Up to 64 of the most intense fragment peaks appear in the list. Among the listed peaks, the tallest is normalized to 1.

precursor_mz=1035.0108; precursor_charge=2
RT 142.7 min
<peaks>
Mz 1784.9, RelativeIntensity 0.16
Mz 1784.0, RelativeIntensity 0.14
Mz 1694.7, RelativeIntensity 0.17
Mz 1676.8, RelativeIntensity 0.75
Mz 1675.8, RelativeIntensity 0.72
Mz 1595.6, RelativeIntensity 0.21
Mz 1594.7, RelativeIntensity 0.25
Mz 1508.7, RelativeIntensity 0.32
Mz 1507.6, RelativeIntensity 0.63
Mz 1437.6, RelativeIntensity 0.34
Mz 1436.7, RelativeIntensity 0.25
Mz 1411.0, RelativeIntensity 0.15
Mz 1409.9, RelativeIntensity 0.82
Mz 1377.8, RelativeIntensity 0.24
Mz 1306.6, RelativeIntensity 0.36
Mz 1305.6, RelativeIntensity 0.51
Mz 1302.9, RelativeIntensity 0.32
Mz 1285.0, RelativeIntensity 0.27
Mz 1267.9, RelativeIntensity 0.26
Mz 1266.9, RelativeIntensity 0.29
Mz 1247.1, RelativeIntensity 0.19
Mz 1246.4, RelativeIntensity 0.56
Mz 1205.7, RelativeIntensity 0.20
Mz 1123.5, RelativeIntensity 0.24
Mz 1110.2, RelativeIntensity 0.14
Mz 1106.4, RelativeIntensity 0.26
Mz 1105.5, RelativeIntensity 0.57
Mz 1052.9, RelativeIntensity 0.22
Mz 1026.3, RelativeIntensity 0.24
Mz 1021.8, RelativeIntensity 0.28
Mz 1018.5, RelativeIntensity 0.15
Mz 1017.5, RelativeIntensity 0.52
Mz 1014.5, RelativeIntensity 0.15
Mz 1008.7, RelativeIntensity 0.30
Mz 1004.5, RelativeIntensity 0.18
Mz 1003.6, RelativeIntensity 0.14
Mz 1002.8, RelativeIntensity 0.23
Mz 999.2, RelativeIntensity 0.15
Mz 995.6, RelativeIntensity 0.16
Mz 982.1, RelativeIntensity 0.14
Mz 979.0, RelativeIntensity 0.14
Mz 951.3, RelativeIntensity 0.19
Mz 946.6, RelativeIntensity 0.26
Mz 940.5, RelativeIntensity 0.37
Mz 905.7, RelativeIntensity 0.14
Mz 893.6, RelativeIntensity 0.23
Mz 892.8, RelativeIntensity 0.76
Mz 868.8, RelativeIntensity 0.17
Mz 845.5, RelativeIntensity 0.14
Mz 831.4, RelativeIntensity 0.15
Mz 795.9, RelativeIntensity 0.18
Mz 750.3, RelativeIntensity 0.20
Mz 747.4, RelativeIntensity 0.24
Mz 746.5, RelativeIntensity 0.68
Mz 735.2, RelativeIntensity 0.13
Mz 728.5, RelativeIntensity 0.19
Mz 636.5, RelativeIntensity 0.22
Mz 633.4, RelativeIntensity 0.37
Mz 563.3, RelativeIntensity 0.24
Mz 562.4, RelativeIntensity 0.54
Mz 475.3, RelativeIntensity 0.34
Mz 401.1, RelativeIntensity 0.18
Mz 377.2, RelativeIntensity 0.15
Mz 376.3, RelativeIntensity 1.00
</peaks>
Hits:
- (ac)-M(ox)DDSEVESTASILASVK(tmt): 99%
Mods: acetylation on the N-terminus, oxidation on M1 and a TMT 6/10/11-plex tag on K17; Formula: C83[13C]4H146N19[15N]O35S; Theoretical neutral mass: 2068.0085 Da; Mass error: -0.7 ppm; Bond coverage: 11 of 16; Order taken from the database: D2-V6, S11-I12
Fragment ions:
376.3 y1
475.3 y2
562.4 y3
633.4 y4
746.5 y5
946.6 y7
1017.5 y8
1205.7 y10
940.5 y16²⁺
735.2 b6
951.3 b8
1123.5 b10
1436.7 b13
1507.6 b14
1594.7 b15
728.5 y5-H2O
1305.6 b12-H2O
1675.8 b16-H2O
1026.3 prec-H2O²⁺
377.2 y1 M+1
563.3 y3 M+1
747.4 y5 M+1
1018.5 y8 M+1
1306.6 b12-H2O M+1
1508.7 b14 M+1
1595.6 b15 M+1
1676.8 b16-H2O M+1

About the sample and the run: Sample from Homo sapiens. The proteins had been digested by trypsin. Spectra were recorded on Orbitrap Fusion using CID fragmentation. Fragment m/z values are accurate only to about 0.5.